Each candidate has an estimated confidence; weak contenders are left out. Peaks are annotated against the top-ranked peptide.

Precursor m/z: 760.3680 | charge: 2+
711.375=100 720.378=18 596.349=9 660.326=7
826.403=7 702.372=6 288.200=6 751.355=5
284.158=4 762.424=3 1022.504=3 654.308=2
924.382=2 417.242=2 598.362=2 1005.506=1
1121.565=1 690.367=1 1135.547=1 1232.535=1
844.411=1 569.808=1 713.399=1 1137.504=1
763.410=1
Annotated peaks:
  288.20 y2+
  417.24 y3+
  660.33 y5+
  924.38 y7+
  1137.50 y9+
  654.31 y11++
  284.16 b3+
  596.35 b6+
  1232.54 b11+
  826.40 y7-H3PO4+
  569.81 y10-H3PO4++
  762.42 b8-H3PO4+
  1005.51 b10-H3PO4+
  711.38 precursor-H3PO4++
  751.36 precursor-H2O++
Sequences that fit:
  (ac)-AVAVGRPS(ph)NEELR [near certain]
Modifications: acetylation on the N-terminus and phosphorylation on S8; Precursor mass error: +1.5 ppm; Cleavages seen: 7 of 12; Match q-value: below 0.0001; Source protein: Septin-11 (SEPTIN11, Q9NVA2); Residues: 2-14; Neutral mass: 1518.721 Da; Residues the ladder does not order: A1-V2, G5-R6, P7-S8, N9-E10, L12-R13

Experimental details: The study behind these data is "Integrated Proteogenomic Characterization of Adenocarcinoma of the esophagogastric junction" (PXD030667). The sample was sourced from Homo sapiens. Digestion of the proteins employed trypsin. Which instrument? autoflex.